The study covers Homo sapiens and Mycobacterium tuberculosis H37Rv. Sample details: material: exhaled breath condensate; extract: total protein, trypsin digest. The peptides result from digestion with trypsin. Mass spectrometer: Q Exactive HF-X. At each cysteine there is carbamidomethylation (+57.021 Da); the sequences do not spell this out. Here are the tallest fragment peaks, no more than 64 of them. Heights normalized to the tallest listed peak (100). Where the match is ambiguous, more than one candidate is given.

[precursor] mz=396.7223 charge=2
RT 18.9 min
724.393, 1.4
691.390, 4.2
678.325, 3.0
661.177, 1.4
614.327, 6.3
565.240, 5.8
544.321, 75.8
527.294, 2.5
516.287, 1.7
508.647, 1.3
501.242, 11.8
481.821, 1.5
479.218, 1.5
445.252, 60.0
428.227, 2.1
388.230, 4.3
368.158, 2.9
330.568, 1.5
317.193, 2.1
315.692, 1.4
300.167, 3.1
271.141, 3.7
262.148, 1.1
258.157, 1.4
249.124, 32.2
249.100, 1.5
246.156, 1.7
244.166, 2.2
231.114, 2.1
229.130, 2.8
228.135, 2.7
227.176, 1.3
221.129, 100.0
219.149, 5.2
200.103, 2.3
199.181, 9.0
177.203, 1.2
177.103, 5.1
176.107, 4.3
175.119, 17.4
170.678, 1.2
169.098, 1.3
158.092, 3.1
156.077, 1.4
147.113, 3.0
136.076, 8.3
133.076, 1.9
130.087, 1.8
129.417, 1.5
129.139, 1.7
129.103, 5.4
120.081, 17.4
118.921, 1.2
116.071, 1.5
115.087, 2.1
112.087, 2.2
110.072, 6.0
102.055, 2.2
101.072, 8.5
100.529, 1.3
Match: TFVGAAAR (99%)
Mods: none; Molecular formula: C35H57N11O10; Monoisotopic mass: 791.4290 Da; Cleavages seen: 7 of 7; Organism: Mycobacterium tuberculosis
Assignments:
* 112.087 = R-NH3 immonium
* 120.081 = F immonium
* 158.092 = y1-NH3
* 175.119 = y1
* 200.103 = int GAA
* 221.129 = a2
* 228.135 = int VGA
* 229.130 = y2-NH3
* 231.114 = b2-H2O
* 246.156 = y2
* 249.124 = b2
* 271.141 = int GAAA
* 300.167 = y3-NH3
* 317.193 = y3
* 388.230 = y4
* 428.227 = y5-NH3
* 445.252 = y5
* 527.294 = y6-NH3
* 544.321 = y6
* 691.390 = y7